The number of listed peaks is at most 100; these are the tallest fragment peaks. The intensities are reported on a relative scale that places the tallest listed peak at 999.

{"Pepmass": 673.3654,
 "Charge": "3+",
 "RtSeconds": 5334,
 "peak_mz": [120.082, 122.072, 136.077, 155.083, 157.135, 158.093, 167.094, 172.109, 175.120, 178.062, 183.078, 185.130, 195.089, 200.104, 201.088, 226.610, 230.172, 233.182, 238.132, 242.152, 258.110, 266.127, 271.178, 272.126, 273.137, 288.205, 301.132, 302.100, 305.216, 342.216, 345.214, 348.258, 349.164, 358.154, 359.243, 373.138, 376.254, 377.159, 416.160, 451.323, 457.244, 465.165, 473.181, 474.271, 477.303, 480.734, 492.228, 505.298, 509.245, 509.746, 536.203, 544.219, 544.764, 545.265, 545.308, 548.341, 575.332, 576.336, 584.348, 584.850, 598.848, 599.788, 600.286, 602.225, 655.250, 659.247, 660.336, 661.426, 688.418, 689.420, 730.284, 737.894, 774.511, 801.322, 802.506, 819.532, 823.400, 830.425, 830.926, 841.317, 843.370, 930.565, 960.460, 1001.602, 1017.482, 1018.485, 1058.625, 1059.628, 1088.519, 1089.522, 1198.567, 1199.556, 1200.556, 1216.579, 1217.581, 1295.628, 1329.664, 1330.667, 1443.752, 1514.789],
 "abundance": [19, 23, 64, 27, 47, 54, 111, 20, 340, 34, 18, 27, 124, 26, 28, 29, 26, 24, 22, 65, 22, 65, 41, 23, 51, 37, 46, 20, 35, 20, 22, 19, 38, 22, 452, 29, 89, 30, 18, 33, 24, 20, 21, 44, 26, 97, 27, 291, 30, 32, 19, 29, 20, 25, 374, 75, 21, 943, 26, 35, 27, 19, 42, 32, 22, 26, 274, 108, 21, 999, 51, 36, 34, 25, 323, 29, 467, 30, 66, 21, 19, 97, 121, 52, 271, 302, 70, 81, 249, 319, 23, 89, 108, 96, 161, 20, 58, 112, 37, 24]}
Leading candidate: [TMTpro]-AEALLQAGHYDADAIR
Certainty: 99%
Mods: a TMTpro tag on the N-terminus | Theoretical neutral mass: 2017.0553 Da | Bonds covered: 15 of 15 | From protein: Kalirin (Kalrn, A2CG49) | Position in protein: 936-951
Peak identities: 136.08 = imm Y | 157.14 = AL-CO internal | 158.09 = y1-NH3 | 167.09 = GH-CO internal | 172.11 = QA-CO internal | 175.12 = y1 | 183.08 = EA-H2O internal | 185.13 = AL internal | 195.09 = GH internal | 200.10 = QA internal | 201.09 = EA internal | 242.15 = LQ internal | 258.11 = ADA internal | 266.13 = AGH internal | 271.18 = y2-NH3 | 273.14 = HY-CO internal | 288.21 = y2 | 301.13 = HY internal | 302.10 = DAD internal | 305.22 = intact tag | 342.22 = y3-NH3 | 348.26 = a1 | 358.15 = GHY internal | 359.24 = y3 | 373.14 = DADA internal | 376.25 = b1 | 416.16 = HYD internal | 457.24 = y4-NH3 | 465.17 = YDAD internal | 473.18 = GHYD internal | 474.27 = y4 | 477.30 = a2 | 480.73 = y8++ | 505.30 = b2 | 509.25 = y9++ | 509.75 = y9++ 13C | 544.76 = y10++ | 545.27 = y10++ 13C | 545.31 = y5 | 548.34 = a3 | 576.34 = b3 | 599.79 = y11-H2O++ | 660.34 = y6 | 661.43 = a4 | 689.42 = b4 | 774.51 = a5 | 802.51 = b5 | 823.40 = y7 | 830.43 = b13++ | 930.57 = b6 | 960.46 = y8 | 1001.60 = b7 | 1017.48 = y9 | 1018.49 = y9 13C | 1058.63 = b8 | 1059.63 = b8 13C | 1088.52 = y10 | 1089.52 = y10 13C | 1198.57 = y11-H2O | 1199.56 = y11-NH3 | 1200.56 = y11-NH3 13C | 1216.58 = y11 | 1329.66 = y12

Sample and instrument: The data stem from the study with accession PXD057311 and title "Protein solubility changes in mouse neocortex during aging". The sample was sourced from Mus musculus. Sample conditions: run type: fraction series; material: neocortex; fraction: basic pH fraction 64. Digested with trypsin. Acquisition: HCD on Orbitrap Exploris 480.